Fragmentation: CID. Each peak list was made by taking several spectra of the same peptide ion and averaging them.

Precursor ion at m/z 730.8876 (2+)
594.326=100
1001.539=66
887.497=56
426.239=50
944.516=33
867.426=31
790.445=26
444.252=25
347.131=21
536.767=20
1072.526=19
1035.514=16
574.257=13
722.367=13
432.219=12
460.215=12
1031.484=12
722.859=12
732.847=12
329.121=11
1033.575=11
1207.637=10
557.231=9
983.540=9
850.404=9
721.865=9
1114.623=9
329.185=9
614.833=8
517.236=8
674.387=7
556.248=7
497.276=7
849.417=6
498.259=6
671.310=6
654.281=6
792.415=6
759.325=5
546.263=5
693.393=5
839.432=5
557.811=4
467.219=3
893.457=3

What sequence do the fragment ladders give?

Neutral mass 1459.761 Da (precursor m/z 730.8876, 2+).

Start at 19.018 (water plus a proton) and follow the y series from the C-terminus:
y? 329.185: +310.167 = a gap (residues unknown)
y? 426.239: +97.054 = P
y? 497.276: +71.037 = A
y? 594.326: +97.050 = P
y? 693.393: +99.067 = V
y? 790.445: +97.052 = P
y? 887.497: +97.052 = P
y? 944.516: +57.019 = G
y? 1001.539: +57.023 = G
y? 1114.623: +113.084 = L/I
Step from the final y ion to the whole peptide (MH+): 346.14 = a gap (residues unknown)

b series, N-terminal residue first, counted from a proton (1.007):
b? 347.131: +346.124 = a gap (residues unknown)
b? 460.215: +113.084 = L/I
b? 517.236: +57.021 = G
b? 574.257: +57.021 = G
b? 671.310: +97.053 = P
b? 867.426: +196.116 = a gap that may be P + V (this step gives no order)
b? 1035.514: +168.088 = a gap that may be A + P (this step gives no order)

Sequence with mass gaps: [gap 346.124]LGGPPVPAP[gap 310.167]. L = Leu or Ile.

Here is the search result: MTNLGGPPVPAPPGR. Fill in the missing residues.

The gap of 346.124 is MTN, calculated 346.131.
The gap of 310.167 is PGR, calculated 310.175.
The peptide's calculated mass is 1459.761 Da.

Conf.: almost certain, 99%
Peak identities: b(3)-H2O at 329.12; y(3) at 329.19; b(3) at 347.13; y(4) at 426.24; a(4) at 432.22; y(9)^2 at 444.25; b(4) at 460.22; y(5) at 497.28; b(5) at 517.24; a(6) at 546.26; b(6)-H2O at 556.25; b(6)-NH3 at 557.23; y(12)^2 at 557.81; b(6) at 574.26; y(6) at 594.33; y(13)^2 at 614.83; b(7)-NH3 at 654.28; b(7) at 671.31; y(7) at 693.39; precursor-H2O^2 at 721.87; precursor-NH3^2 at 722.37; precursor-NH3^2 iso1 at 722.86; y(8) at 790.45; a(9) at 839.43; b(9)-H2O at 849.42; b(9)-NH3 at 850.40; b(9) at 867.43; y(9) at 887.50; y(10) at 944.52; y(11) at 1001.54; b(11) at 1035.51; y(12) at 1114.62